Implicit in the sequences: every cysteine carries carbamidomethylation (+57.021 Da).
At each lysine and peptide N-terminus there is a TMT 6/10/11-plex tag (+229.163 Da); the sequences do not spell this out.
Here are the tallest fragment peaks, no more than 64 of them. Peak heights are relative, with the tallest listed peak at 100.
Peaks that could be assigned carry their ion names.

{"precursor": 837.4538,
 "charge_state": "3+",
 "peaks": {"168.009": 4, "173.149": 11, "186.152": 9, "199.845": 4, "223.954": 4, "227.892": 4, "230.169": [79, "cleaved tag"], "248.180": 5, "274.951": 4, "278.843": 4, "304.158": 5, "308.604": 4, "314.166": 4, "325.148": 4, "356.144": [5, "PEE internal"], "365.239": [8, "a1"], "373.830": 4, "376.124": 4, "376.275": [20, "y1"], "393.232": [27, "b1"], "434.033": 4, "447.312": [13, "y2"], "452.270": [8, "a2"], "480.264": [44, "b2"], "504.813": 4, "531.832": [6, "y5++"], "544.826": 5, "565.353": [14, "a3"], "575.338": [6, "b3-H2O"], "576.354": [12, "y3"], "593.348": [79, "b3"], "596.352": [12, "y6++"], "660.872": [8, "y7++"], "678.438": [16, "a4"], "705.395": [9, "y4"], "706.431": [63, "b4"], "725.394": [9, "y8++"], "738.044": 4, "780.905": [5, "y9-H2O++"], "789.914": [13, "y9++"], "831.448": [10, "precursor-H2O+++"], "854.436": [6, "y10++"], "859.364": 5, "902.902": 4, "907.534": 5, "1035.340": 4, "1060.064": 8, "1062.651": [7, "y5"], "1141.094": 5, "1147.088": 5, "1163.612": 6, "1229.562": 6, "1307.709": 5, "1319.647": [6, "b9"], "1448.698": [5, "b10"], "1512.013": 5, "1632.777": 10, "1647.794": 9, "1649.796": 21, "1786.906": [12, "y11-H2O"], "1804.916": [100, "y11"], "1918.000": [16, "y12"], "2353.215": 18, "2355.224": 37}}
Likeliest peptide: YSLIPEEEEEKEEAK
Estimated probability: 99%
Modified residues: only the fixed ones
Elemental formula: C103[13C]12H183N20[15N]3O38
Error: -0.5 ppm
Matched intensity: 72%
Backbone bonds with an ion: 14 of 14
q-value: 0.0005
Measured neutral mass: 2509.340 Da
Residues whose order the peaks leave open: none

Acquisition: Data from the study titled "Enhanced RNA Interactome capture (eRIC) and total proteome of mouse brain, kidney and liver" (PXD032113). The sample is from Mus musculus. Sample details: strain: C57BL/6J; genotype: wild type. The proteins had been digested by trypsin. Instrument for these spectra: Orbitrap Fusion Lumos.